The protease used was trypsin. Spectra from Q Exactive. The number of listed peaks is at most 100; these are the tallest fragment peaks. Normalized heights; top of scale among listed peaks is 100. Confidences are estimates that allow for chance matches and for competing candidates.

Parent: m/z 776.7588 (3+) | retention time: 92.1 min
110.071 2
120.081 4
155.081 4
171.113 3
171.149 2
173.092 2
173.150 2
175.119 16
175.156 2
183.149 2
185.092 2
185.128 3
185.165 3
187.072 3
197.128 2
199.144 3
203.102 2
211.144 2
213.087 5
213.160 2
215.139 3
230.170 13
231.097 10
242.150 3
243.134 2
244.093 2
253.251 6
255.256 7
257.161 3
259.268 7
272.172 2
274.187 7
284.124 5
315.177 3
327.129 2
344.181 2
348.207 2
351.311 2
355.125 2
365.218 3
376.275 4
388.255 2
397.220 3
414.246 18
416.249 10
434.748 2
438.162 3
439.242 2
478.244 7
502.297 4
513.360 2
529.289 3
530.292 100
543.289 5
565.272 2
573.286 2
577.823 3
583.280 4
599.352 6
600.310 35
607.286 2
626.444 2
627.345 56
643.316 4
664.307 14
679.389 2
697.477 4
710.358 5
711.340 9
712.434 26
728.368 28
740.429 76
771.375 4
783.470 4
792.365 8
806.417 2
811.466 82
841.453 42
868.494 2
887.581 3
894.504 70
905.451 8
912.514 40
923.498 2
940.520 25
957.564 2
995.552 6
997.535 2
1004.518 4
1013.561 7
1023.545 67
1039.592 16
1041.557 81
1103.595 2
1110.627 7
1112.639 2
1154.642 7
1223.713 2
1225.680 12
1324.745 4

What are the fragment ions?
ion	m/z
y1 +R	175.119
y2 +V	274.187
y4 +GM[Oxidation]	478.244
y5 +E	607.286
y6 +G	664.307
y7 +Q	792.365
y8 +L	905.451
y9 +V	1004.518
y10 +V	1103.595
b1 +[TMT6plex]-W	416.249
b2 +N	530.292
b3 +P	627.345
b4 +L	740.429
b5 +A	811.466
b6 +T	912.514
b7 +E	1041.557
b8 +I	1154.642
b9 +A	1225.680
b10 +V	1324.745
y2-NH3	257.161
y4-CH4SO	414.246
y6-CH4SO	600.310
y7-CH4SO	728.368
y8-CH4SO	841.453
y9-CH4SO	940.520
y10-CH4SO	1039.592
y10-H2O 2+	543.289
y11-CH4SO	1110.627
y12-CH4SO	1223.713
b6-H2O	894.504
b7-H2O	1023.545
a1	388.255
a2	502.297
a3	599.352
a4	712.434
a5	783.470
a7	1013.561
AT-H2O internal	155.081
AV internal	171.113
VV-CO internal	171.149
AT internal	173.092
PL-CO internal	183.149
LA internal	185.128
VL-CO internal	185.165
GE internal	187.072
VV internal	199.144
TE-CO internal	203.102
PL internal	211.144
TE-H2O internal	213.087
VL internal	213.160
EI-CO internal	215.139
TE internal	231.097
LQ internal	242.150
EI internal	243.134
GEG internal	244.093
TEI internal	344.181
intact tag	230.170

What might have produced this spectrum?
[TMT6plex]-WNPLATEIAVVLQGEGM[Oxidation]VR - very high

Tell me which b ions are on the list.
b1, b2, b3, b4, b5, b6, b7, b8, b9 and b10.